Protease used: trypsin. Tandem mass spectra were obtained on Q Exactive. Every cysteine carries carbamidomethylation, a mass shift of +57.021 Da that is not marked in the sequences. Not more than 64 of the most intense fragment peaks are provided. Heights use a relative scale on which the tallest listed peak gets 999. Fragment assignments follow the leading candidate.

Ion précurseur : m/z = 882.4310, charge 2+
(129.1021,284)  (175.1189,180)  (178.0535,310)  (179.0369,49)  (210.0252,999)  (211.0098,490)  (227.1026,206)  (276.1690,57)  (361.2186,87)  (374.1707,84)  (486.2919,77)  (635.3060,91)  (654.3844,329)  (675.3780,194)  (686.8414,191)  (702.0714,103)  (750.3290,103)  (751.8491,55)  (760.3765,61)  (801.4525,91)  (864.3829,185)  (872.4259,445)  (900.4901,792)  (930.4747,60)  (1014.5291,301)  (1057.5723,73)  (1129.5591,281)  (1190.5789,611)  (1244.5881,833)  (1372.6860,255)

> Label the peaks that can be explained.
mz,ion
175.1189,y(1) +R
361.2186,y(3) +SV
675.3780,y(6) +SNL
900.4901,y(8) +PQ
1014.5291,y(9) +N
1129.5591,y(10) +D
1244.5881,y(11) +D
1372.6860,y(12) +K
686.8414,y(12)(2+)
760.3765,y(13)(2+) +F
635.3060,b(5)
750.3290,b(6) +D
864.3829,b(7) +N
227.1026,b(2)-18
374.1707,b(3)-18
276.1690,int. FK

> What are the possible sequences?
- (ac)-TTFKDDNPQSNLSVR (0.99)

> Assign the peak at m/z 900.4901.
It is y(8) at m/z 900.4901: the last 8 residues (PQSNLSVR), charge 1+.

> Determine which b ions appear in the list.
b5, b6 and b7.

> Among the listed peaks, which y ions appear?
y1, y3, y6, y8, y9, y10, y11, y12 and y13.

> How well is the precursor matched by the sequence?
The m/z should be 882.4316 in theory, so the error is -0.6 ppm.